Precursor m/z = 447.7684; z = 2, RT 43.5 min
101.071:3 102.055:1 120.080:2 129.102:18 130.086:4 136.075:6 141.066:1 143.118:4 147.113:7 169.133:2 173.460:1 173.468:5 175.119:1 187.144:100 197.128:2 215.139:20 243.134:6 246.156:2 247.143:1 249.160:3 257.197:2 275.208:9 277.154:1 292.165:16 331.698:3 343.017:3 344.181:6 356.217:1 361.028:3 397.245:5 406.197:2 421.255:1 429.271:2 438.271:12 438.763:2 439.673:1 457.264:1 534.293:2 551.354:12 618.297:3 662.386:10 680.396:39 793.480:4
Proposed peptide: TLEIYKK
Confidence: high
PTMs: none
Error: +0.0 ppm
Matched intensity: 90%
Backbone bonds with an ion: 6 of 6
Protein: Creatine kinase M-type (CKM, Q5XLD3)
Protein positions: 35-41
Measured neutral mass: 893.522 Da
Order not fixed by the main ion series: none
Marked peaks: 102.055 is Imm-E, 129.102 is y1-H2O, 130.086 is y1-NH3, 136.075 is Imm-Y, 147.113 is y1, 187.144 is a2, 197.128 is b2-H2O, 215.139 is b2, 243.134 is internal LE, 249.160 is internal IY-CO, 257.197 is y2-H2O, 275.208 is y2, 277.154 is internal IY, 292.165 is internal YK, 331.698 is y5-H2O^2, 344.181 is b3, 356.217 is internal LEI, 397.245 is y6^2, 406.197 is internal EIY, 429.271 is a4, 438.271 is y3, 438.763 is prec-H2O^2, 457.264 is b4, 534.293 is internal EIYK, 551.354 is y4, 662.386 is y5-H2O, 680.396 is y5, 793.480 is y6

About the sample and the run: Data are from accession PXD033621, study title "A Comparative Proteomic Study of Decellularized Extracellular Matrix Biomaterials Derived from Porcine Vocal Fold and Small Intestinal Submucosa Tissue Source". The sample derives from Sus scrofa. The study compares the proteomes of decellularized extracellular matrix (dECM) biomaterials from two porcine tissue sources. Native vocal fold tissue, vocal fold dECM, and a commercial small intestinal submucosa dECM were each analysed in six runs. Sample conditions: material: vocal fold; treatment: native (not decellularized). The peptides come from proteins digested with trypsin. Instrument | Orbitrap Fusion.